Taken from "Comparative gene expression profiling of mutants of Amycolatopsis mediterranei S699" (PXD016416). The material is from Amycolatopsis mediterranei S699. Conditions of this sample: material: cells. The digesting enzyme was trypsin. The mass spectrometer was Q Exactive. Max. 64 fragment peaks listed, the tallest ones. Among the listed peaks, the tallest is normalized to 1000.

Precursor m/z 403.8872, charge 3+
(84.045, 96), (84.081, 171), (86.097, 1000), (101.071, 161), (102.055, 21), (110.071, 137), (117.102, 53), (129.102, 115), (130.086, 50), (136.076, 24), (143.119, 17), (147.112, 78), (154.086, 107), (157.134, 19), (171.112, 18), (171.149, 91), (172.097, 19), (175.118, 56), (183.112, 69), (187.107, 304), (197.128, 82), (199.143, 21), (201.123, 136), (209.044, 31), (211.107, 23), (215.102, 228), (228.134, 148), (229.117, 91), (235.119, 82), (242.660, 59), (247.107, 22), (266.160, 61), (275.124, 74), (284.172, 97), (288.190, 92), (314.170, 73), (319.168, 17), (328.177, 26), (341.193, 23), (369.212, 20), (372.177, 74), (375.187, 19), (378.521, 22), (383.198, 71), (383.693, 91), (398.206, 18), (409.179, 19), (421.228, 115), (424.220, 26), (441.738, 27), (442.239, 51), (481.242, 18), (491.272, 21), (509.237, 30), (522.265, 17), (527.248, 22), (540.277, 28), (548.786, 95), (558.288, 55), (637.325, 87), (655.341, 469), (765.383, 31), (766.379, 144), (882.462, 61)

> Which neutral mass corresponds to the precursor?
1208.640 Da, found by subtracting 1.00728 from the m/z and multiplying the difference by 3.

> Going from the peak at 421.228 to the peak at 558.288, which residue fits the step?
The match is histidine (H): gap 137.060, residue mass 137.059.

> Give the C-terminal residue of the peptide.
K (lysine).

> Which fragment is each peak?
y_1 at 147.112 | y_2 at 284.172 | y_3 at 421.228 | y_4 at 558.288 | y_5 at 655.341 | y_5 2+ at 328.177 | y_7 at 882.462 | y_7 2+ at 441.738 | y_8 2+ at 491.272 | y_9 2+ at 548.786 | b_2 at 229.117 | y_1-H2O at 129.102 | y_1-NH3 at 130.086 | y_2-H2O at 266.160 | y_6-NH3 at 766.379 | y_6-NH3 2+ at 383.693 | y_9-NH3 2+ at 540.277 | b_2-H2O at 211.107 | a_2 at 201.123 | p-NH3 3+ at 398.206 | int VV-CO at 171.149 | int DV-CO at 187.107 | int VV at 199.143 | int DV at 215.102 | int VQ at 228.134 | int PH at 235.119 | int HH at 275.124 | int DVV at 314.170 | int PHH at 372.177 | int PHHH at 509.237 | imm Q-NH3 at 84.045 | imm K-NH3 at 84.081 | imm L/I at 86.097 | imm Q at 101.071 | imm H at 110.071

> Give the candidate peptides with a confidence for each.
1. IDVVQPHHHK, 0.99

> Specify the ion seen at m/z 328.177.
m/z 328.177 is y_5 2+: the last 5 residues (PHHHK), charge 2+.

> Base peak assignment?
The annotation at m/z 86.097 is imm L/I, which stands for the immonium ion of leucine or isoleucine.

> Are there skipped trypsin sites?
Zero.